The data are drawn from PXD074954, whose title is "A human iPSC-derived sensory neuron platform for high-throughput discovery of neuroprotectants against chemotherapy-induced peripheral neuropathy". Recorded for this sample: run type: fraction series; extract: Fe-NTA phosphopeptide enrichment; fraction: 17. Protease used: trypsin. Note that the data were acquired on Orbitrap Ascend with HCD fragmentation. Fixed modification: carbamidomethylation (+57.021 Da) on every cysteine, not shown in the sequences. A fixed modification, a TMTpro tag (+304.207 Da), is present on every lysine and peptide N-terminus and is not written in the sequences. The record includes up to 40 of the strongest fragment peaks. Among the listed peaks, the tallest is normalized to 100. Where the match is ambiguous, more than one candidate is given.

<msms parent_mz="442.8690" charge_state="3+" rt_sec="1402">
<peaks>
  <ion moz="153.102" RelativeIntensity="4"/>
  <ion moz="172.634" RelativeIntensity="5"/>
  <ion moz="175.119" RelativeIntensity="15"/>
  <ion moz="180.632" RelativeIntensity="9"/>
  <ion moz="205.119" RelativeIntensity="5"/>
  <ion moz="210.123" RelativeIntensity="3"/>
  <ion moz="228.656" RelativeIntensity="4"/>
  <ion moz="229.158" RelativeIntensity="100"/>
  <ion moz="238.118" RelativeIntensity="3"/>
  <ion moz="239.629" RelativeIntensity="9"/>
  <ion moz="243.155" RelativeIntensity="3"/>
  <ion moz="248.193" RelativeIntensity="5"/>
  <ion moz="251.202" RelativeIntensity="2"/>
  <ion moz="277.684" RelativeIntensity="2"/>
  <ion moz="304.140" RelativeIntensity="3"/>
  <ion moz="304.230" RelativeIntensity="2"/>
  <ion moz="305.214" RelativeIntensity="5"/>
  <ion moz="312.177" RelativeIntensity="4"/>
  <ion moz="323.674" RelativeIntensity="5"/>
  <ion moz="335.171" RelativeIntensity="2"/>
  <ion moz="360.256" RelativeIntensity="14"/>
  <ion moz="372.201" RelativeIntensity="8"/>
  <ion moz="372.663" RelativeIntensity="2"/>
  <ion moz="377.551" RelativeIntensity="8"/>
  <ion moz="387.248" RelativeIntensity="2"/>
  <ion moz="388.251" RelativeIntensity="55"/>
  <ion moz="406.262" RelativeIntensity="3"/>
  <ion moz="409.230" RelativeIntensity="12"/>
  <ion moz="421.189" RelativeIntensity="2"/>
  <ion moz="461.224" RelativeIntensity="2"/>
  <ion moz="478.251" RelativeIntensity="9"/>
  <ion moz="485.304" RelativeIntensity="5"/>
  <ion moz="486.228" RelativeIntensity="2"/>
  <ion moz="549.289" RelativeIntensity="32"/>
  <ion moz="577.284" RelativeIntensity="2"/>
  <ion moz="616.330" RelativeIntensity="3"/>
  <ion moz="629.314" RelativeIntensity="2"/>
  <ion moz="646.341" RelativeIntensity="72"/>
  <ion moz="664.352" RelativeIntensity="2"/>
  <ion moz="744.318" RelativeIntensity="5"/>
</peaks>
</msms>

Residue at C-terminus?
Arginine, written R.

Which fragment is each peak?
175.119 y1, 205.119 y3++, 239.629 y4-H3PO4++, 305.214 whole tag, 312.177 y2, 323.674 y6-H3PO4++, 372.201 y7-H3PO4++, 372.663 y6++, 409.230 y3, 421.189 y7++, 478.251 y4-H3PO4, 485.304 b2-H3PO4, 486.228 b1, 549.289 y5-H3PO4, 646.341 y6-H3PO4, 744.318 y6

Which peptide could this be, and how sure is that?
T(ph)PPAS(ph)PHR
P(correct): 99%

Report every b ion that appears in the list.
b1.

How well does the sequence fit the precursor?
The deviation from the calculated m/z of 442.8691 is -0.3 ppm.